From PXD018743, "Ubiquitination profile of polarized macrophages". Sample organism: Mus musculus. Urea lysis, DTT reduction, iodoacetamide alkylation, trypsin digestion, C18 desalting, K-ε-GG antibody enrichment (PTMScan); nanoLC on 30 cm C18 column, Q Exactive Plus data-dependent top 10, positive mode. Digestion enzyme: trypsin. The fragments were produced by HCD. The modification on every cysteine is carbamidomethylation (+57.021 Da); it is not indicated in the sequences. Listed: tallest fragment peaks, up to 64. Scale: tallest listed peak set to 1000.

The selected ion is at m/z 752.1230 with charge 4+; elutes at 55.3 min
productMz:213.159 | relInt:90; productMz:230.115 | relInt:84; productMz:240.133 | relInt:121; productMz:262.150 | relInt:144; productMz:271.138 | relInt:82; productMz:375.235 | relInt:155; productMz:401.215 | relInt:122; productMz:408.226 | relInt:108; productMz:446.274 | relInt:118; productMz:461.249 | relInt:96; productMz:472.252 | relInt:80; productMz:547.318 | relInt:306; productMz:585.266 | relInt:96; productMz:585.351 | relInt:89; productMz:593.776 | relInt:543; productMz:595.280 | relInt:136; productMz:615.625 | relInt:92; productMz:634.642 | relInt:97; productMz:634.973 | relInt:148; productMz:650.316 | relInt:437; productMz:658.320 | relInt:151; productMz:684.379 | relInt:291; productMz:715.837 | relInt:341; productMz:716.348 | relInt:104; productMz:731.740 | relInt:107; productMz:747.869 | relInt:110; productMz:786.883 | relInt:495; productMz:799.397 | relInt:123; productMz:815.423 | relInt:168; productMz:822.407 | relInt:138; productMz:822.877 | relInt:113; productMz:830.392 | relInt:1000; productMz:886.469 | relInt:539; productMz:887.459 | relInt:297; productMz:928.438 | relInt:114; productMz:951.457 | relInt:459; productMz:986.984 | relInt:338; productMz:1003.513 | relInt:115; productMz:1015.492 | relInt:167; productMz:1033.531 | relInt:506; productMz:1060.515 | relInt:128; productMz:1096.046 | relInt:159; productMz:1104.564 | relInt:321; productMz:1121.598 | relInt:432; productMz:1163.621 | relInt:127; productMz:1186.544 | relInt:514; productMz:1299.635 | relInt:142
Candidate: KELSANTAAFAK[+114.0429]SAAMLGNSEDHTALSR
Probability correct: 99%
Mods: a diglycine remnant of ubiquitin on K12
Calculated mass: 3004.4672 Da
Precursor mass error: -1.4 ppm
Backbone bonds with an ion: 17 of 27
Neutral mass: 3004.463 Da
Order taken from the database: K1-A8, G18-N19, S27-R28
Explained peaks:
productMz:213.159 | relInt:90 | assignment:unknown; productMz:230.115 | relInt:84 | assignment:SAA internal; productMz:240.133 | relInt:121 | assignment:b2-H2O; productMz:262.150 | relInt:144 | assignment:y2; productMz:271.138 | relInt:82 | assignment:unknown; productMz:375.235 | relInt:155 | assignment:y3; productMz:401.215 | relInt:122 | assignment:AK[+114.0429]S internal; productMz:408.226 | relInt:108 | assignment:unknown; productMz:446.274 | relInt:118 | assignment:y4; productMz:461.249 | relInt:96 | assignment:FAK[+114.0429] internal; productMz:472.252 | relInt:80 | assignment:AK[+114.0429]SA internal; productMz:547.318 | relInt:306 | assignment:y5; productMz:585.266 | relInt:96 | assignment:y11-NH3^2+; productMz:585.351 | relInt:89 | assignment:unknown; productMz:593.776 | relInt:543 | assignment:y11^2+; productMz:595.280 | relInt:136 | assignment:unknown; productMz:615.625 | relInt:92 | assignment:unknown; productMz:634.642 | relInt:97 | assignment:y17^3+; productMz:634.973 | relInt:148 | assignment:y17^3+ iso1; productMz:650.316 | relInt:437 | assignment:y12^2+; productMz:658.320 | relInt:151 | assignment:y18^3+; productMz:684.379 | relInt:291 | assignment:y6; productMz:715.837 | relInt:341 | assignment:y13^2+; productMz:716.348 | relInt:104 | assignment:unknown; productMz:731.740 | relInt:107 | assignment:unknown; productMz:747.869 | relInt:110 | assignment:precursor-NH3^4+; productMz:786.883 | relInt:495 | assignment:y15^2+; productMz:799.397 | relInt:123 | assignment:y7; productMz:815.423 | relInt:168 | assignment:b8; productMz:822.407 | relInt:138 | assignment:unknown; productMz:822.877 | relInt:113 | assignment:unknown; productMz:830.392 | relInt:1000 | assignment:y16^2+; productMz:886.469 | relInt:539 | assignment:b9; productMz:887.459 | relInt:297 | assignment:unknown; productMz:928.438 | relInt:114 | assignment:y8; productMz:951.457 | relInt:459 | assignment:y17^2+; productMz:986.984 | relInt:338 | assignment:y18^2+; productMz:1003.513 | relInt:115 | assignment:unknown; productMz:1015.492 | relInt:167 | assignment:y9; productMz:1033.531 | relInt:506 | assignment:b10; productMz:1060.515 | relInt:128 | assignment:y19^2+; productMz:1096.046 | relInt:159 | assignment:y20^2+; productMz:1104.564 | relInt:321 | assignment:b11; productMz:1121.598 | relInt:432 | assignment:unknown; productMz:1163.621 | relInt:127 | assignment:unknown; productMz:1186.544 | relInt:514 | assignment:y11; productMz:1299.635 | relInt:142 | assignment:y12